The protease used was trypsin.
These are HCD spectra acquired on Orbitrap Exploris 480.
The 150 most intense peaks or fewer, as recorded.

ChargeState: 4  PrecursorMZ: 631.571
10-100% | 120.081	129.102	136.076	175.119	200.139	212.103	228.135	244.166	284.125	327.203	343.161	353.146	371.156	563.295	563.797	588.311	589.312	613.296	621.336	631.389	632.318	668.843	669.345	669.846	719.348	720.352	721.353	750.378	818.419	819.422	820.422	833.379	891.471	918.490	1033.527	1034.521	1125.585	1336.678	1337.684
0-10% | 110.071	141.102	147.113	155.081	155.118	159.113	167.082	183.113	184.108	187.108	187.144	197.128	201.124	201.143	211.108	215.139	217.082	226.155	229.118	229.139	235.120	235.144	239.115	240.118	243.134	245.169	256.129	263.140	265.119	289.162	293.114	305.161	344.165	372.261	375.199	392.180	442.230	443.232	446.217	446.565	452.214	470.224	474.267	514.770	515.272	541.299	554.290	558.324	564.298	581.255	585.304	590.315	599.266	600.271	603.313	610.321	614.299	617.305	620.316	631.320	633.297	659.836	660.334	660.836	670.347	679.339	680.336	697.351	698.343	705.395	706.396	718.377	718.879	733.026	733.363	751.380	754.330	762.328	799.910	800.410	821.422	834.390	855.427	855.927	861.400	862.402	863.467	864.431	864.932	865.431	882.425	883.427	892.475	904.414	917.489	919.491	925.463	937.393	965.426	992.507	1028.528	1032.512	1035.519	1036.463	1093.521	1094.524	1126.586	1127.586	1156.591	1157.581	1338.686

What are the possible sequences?
NIVPGESVEYVPNPHWFGEKPK
Estimated confidence: 99%

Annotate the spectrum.
| m/z | ion |
|---|---|
| 110.071 | immonium H |
| 120.081 | immonium F |
| 129.102 | y_1-H2O |
| 136.076 | immonium Y |
| 147.113 | y_1 |
| 155.081 | internal PG |
| 159.113 | internal SV-CO |
| 184.108 | internal PN-CO |
| 187.108 | internal SV |
| 197.128 | internal VP |
| 200.139 | a_2 |
| 201.124 | internal VE-CO |
| 201.143 | a_2 isotope |
| 211.108 | b_2-NH3 |
| 212.103 | internal PN |
| 217.082 | internal ES |
| 226.155 | y_2-H2O |
| 228.135 | b_2 |
| 229.118 | internal VE |
| 229.139 | b_2 isotope |
| 235.120 | internal PH |
| 235.144 | internal YV-CO |
| 244.166 | y_2 |
| 245.169 | y_2 isotope |
| 263.140 | internal YV |
| 265.119 | internal EY-CO |
| 284.125 | internal PGE |
| 293.114 | internal EY |
| 327.203 | b_3 |
| 371.156 | internal PGES |
| 372.261 | y_3 |
| 392.180 | internal VEY |
| 446.217 | internal PNPH |
| 470.224 | internal PGESV |
| 514.770 | y_8++ |
| 515.272 | y_8++ isotope |
| 541.299 | y_5-NH3 |
| 554.290 | y_9-H2O++ |
| 558.324 | y_5 |
| 563.295 | y_9++ |
| 563.797 | y_9++ isotope |
| 564.298 | y_9++ 2nd isotope |
| 599.266 | internal PGESVE |
| 600.271 | internal PGESVE isotope |
| 610.321 | b_6 |
| 620.316 | y_10++ |
| 659.836 | y_11-H2O++ |
| 660.334 | y_11-NH3++ |
| 660.836 | y_11-NH3++ isotope |
| 668.843 | y_11++ |
| 669.345 | y_11++ isotope |
| 669.846 | y_11++ 2nd isotope |
| 670.347 | y_11++ 3rd isotope |
| 679.339 | b_7-H2O |
| 697.351 | b_7 |
| 705.395 | y_6 |
| 706.396 | y_6 isotope |
| 718.377 | y_12++ |
| 718.879 | y_12++ isotope |
| 733.026 | y_19+++ |
| 733.363 | y_19+++ isotope |
| 754.330 | internal PHWFGE |
| 799.910 | y_13++ |
| 800.410 | y_13++ isotope |
| 855.427 | y_14-H2O++ |
| 855.927 | y_14-H2O++ isotope |
| 864.431 | y_14++ |
| 864.932 | y_14++ isotope |
| 865.431 | y_14++ 2nd isotope |
| 891.471 | y_7 |
| 892.475 | y_7 isotope |
| 925.463 | b_9 |
| 1028.528 | y_8 |
| 1125.585 | y_9 |
| 1126.586 | y_9 isotope |
| 1127.586 | y_9 2nd isotope |
| 1336.678 | y_11 |
| 1337.684 | y_11 isotope |
| 1338.686 | y_11 2nd isotope |

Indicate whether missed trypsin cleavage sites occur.
None were missed.